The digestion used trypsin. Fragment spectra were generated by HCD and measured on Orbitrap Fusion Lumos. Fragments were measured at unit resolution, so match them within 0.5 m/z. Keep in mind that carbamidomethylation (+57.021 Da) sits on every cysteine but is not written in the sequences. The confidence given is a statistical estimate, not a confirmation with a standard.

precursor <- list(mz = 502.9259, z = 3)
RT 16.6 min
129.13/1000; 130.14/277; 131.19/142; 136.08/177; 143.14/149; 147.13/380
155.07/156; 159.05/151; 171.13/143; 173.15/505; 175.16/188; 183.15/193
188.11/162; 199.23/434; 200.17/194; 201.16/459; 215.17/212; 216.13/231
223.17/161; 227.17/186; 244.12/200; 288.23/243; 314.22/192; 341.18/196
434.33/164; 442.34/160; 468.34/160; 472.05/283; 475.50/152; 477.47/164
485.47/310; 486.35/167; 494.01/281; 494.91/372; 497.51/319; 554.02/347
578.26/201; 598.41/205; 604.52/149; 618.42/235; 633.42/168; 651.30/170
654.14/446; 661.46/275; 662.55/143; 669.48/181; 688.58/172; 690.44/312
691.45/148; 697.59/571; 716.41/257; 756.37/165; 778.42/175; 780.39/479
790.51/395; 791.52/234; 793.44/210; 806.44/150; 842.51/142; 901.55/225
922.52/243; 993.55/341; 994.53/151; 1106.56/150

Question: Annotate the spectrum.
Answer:
  147.13 y(1)
  477.47 y(4)
  578.26 y(5)
  793.44 y(7)
  922.52 y(8)
  993.55 y(9)
  497.51 y(9) 2+
  1106.56 y(10)
  554.02 y(10) 2+
  618.42 y(11) 2+
  654.14 y(12) 2+
  697.59 y(13) 2+
  201.16 b(2)
  129.13 y(1)-H2O
  183.15 b(2)-H2O
  173.15 a(2)
  244.12 a(3)
  994.53 y(9) isotope

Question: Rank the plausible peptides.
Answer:
* LSAELAESKTDNTK, 99%

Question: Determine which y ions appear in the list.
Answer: y1, y4, y5, y7, y8, y9, y10, y11, y12 and y13.